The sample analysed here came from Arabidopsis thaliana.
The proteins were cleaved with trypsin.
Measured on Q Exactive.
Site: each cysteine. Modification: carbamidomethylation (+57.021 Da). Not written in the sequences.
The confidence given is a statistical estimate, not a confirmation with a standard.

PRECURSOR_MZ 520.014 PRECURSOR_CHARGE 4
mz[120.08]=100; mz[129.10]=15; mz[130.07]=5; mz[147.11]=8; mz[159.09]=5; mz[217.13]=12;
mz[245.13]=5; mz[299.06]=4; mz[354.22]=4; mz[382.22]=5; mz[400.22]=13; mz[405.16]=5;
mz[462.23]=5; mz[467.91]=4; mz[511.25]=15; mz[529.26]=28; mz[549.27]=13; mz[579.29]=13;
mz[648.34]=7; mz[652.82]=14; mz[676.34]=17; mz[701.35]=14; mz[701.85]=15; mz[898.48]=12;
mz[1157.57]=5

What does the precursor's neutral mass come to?
By the relation M = (m/z − 1.00728) × 4, M is 2076.027 Da.

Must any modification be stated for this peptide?
No, none to report.

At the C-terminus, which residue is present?
K, lysine.

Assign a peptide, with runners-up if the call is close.
KGVDEFPFCVHLVSWEK
Chance of being right: 99%
Runners-up: none in contention

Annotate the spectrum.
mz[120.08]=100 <imm F>; mz[129.10]=15 <y1-18>; mz[130.07]=5 <y2-17(2+)>; mz[147.11]=8 <y1>; mz[159.09]=5 <imm W>; mz[217.13]=12 <internal FP-28>;
mz[245.13]=5 <internal FP>; mz[299.06]=4 <?>; mz[354.22]=4 <?>; mz[382.22]=5 <b4-18>; mz[400.22]=13 <b4>; mz[405.16]=5 <internal PFC>;
mz[462.23]=5 <y3>; mz[467.91]=4 <y11(3+)>; mz[511.25]=15 <b5-18>; mz[529.26]=28 <b5>; mz[549.27]=13 <y4>; mz[579.29]=13 <y9(2+)>;
mz[648.34]=7 <y5>; mz[652.82]=14 <y10(2+)>; mz[676.34]=17 <b6>; mz[701.35]=14 <y11(2+)>; mz[701.85]=15 <y11(2+)+i>; mz[898.48]=12 <y7>;
mz[1157.57]=5 <y9>

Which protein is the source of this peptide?
Large ribosomal subunit protein uL16x (RPL10C, Q93W22), residues 41 to 57 (not unique: other genes encoding it, 4).

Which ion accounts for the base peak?
Peak at m/z 120.08, assigned imm F: the immonium ion of phenylalanine.